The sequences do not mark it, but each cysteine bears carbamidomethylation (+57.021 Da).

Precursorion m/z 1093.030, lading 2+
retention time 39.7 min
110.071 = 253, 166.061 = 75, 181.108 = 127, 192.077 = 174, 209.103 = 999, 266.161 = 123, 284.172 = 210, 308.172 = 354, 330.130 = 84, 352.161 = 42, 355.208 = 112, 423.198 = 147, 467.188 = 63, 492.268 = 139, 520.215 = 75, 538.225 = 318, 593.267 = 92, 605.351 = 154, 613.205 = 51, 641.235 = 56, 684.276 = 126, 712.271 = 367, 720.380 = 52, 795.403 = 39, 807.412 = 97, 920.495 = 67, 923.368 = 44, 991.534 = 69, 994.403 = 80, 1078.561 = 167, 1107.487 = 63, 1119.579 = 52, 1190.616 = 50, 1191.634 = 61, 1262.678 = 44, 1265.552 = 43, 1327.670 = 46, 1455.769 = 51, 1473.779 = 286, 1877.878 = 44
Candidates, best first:
* [Carbamyl]-AHVDDMPNALSALSDLHAHK (secure)
Intensity explained: 70%
Cleavages seen: 12 of 19
From protein: Hemoglobin subunit alpha (HBA1, P69905)
Residues: 72-91
Species: Homo sapiens
Measured neutral mass: 2184.045 Da
Stretches of unproven order: A1-M6, P7-N8, H19-K20
Ion assignments:
m/z 209.10: internal-HA
m/z 712.27: b6
m/z 1473.78: y14
m/z 110.07: imm H
m/z 284.17: y2
m/z 1078.56: y10
m/z 605.35: y5
m/z 492.27: y4
m/z 181.11: internal-HA-CO
m/z 684.28: a6
m/z 266.16: y2-H2O
m/z 355.21: y3
m/z 807.41: y7
m/z 330.13: internal-VDD
m/z 994.40: b9
m/z 991.53: y9
m/z 920.50: y8
m/z 467.19: internal-HVDD
m/z 1107.49: b10
m/z 720.38: y6
m/z 1455.77: y14-H2O
m/z 923.37: b8
m/z 1262.68: y12
m/z 1265.55: b12
m/z 352.16: internal-HVD

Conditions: Sample from Homo sapiens. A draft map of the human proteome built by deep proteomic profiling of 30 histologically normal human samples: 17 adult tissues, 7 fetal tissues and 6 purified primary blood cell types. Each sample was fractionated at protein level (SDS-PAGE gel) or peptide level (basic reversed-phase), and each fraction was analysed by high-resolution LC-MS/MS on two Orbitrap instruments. Sample details: clinical group: histologically normal; time: adult; material: lung; extract: basic reversed-phase peptide fractionation; method: basic reversed-phase fractionation, LTQ Orbitrap Velos; fraction: 23. Tandem mass spectra were obtained by HCD.